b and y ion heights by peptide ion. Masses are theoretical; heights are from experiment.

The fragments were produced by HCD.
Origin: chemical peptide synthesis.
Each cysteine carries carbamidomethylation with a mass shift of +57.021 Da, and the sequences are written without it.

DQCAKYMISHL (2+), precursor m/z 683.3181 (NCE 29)
132.102, int 350 [y1]
244.093, int 839 [b2]
269.161, int 999 [y2]
356.193, int 859 [y3]
404.123, int 579 [b3]
469.277, int 150 [y4]
475.161, int 280 [b4]
561.775, int 480 [y9++]
600.317, int 320 [y5]
625.805, int 310 [y10++]
763.381, int 539 [y6]
766.319, int 270 [b6]
891.476, int 280 [y7]
897.359, int 300 [b7]
962.513, int 410 [y8]
1010.443, int 270 [b8]
1097.475, int 410 [b9]
1122.543, int 629 [y9]

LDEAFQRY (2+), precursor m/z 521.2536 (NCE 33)
182.081, int 430 [y1]
229.118, int 569 [b2]
307.158, int 30 [y4++]
338.182, int 140 [y2]
358.161, int 120 [b3]
429.198, int 40 [b4]
430.717, int 20 [b7++]
466.241, int 290 [y3]
613.309, int 659 [y4]
684.346, int 759 [y5]
813.389, int 989 [y6]
928.416, int 999 [y7]

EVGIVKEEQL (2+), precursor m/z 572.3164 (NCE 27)
132.102, int 402 [y1]
229.118, int 371 [b2]
260.160, int 113 [y2]
286.140, int 216 [b3]
399.224, int 113 [b4]
498.292, int 82 [b5]
506.769, int 93 [b9++]
646.341, int 330 [y5]
745.409, int 855 [y6]
858.493, int 82 [y7]
884.472, int 165 [b8]
915.515, int 999 [y8]
1012.531, int 206 [b9]

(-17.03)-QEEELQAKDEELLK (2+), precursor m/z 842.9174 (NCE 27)
147.113, int 619 [y1]
241.082, int 250 [b2]
260.197, int 529 [y2]
370.124, int 370 [b3]
373.281, int 240 [y3]
473.266, int 10 [y8++]
499.167, int 999 [b4]
502.324, int 160 [y4]
537.295, int 120 [y9++]
592.259, int 20 [b10++]
593.838, int 470 [y10++]
612.251, int 450 [b5]
631.366, int 240 [y5]
656.781, int 50 [b11++]
658.359, int 270 [y11++]
713.323, int 30 [b12++]
722.880, int 160 [y12++]
740.310, int 130 [b6]
746.393, int 310 [y6]
811.347, int 260 [b7]
874.488, int 370 [y7]
945.525, int 609 [y8]
1054.469, int 150 [b9]
1073.584, int 300 [y9]
1183.511, int 100 [b10]
1186.668, int 120 [y10]
1312.554, int 260 [b11]
1315.710, int 20 [y11]
1425.638, int 140 [b12]
1538.722, int 80 [b13]